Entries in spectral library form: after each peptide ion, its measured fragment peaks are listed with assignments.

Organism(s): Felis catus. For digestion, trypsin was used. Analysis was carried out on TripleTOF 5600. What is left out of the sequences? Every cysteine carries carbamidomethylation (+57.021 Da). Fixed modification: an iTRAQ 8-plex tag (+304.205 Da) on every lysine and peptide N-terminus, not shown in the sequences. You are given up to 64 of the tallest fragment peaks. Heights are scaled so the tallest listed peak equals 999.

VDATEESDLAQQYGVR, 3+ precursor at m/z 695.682
821.428,999 (y7+)
519.306,773 (b2+)
750.388,648 (y6+)
404.279,561 (b1+)
1151.530,523 (b8+)
590.339,410 (b3+)
494.272,313 (y4+)
820.431,303 (b5+)
622.332,295 (y5+)
673.377,289
934.510,286 (y8+)
691.392,276 (b4+)
175.120,276 (y1+)
331.209,235 (y3+)
733.373,174 (y6-NH3+)
1136.583,138 (y10+)
802.426,135 (b5-H2O+)
949.476,133 (b6+)
1151.576,131
102.056,117 (Imm-E)
1049.524,108 (y9+)
605.304,106 (y5-NH3+)
305.210,98 (intact tag)
477.246,95 (y4-NH3+)
622.314,86
376.281,85 (a1+)
241.084,81
200.104,79 (internal-AQ)
1049.557,79
158.093,77 (y1-NH3+)
314.182,74 (y3-NH3+)
136.076,73 (Imm-Y)
1265.627,71 (y11+)
257.125,70 (internal-QQ)
231.100,63
240.098,63
259.094,63 (internal-EE)
673.382,61 (b4-H2O+)
270.109,58
328.161,57 (internal-AQQ)
1265.579,56
1133.527,55 (b8-H2O+)
1152.563,53
201.125,53
804.411,52 (y7-NH3+)
143.105,51
1136.523,51
274.188,51 (y2+)
1133.500,51
460.187,48
403.159,46
647.358,45
1136.548,45
674.365,43
239.115,43
314.099,42
201.185,42
443.147,42
622.362,42
732.379,41
935.483,41
562.344,41 (a3+)
804.380,40
219.193,40
ID confidence: 99%

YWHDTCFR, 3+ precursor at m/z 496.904
110.072,999 (Imm-H)
159.092,727 (Imm-W)
468.276,656 (b1+)
583.267,588 (y4+)
698.285,386 (y5+)
136.077,380 (Imm-Y)
440.286,325 (a1+)
160.089,300
175.119,299 (y1+)
698.310,293
305.160,231 (y2-NH3+)
145.100,222
305.209,202
162.096,200
835.352,199 (y6+)
468.257,191
305.211,181 (intact tag)
253.094,180 (internal-HD)
132.080,154
201.183,150
149.118,143
322.187,143 (y2+)
654.346,143 (b2+)
158.085,139
203.186,131
219.191,128
376.248,127
440.264,126
167.096,124
315.185,123
451.306,122
130.066,118
143.100,118
626.370,117 (a2+)
662.338,117
112.088,117 (Imm-R-NH3)
133.043,108 (Imm-C(cam))
147.112,108
565.258,107 (y4-H2O+)
161.112,102
835.349,102
539.245,102
323.211,99
129.104,98
680.278,97 (y5-H2O+)
362.230,96
835.318,92
482.212,92 (y3+)
205.190,87
141.093,87
139.082,87
157.099,87
492.247,84
221.194,82
420.222,82
304.221,82
517.310,79
732.336,78
576.310,77
519.299,73
222.104,71
227.120,66
465.187,66 (y3-NH3+)
143.112,66
ID confidence: 99%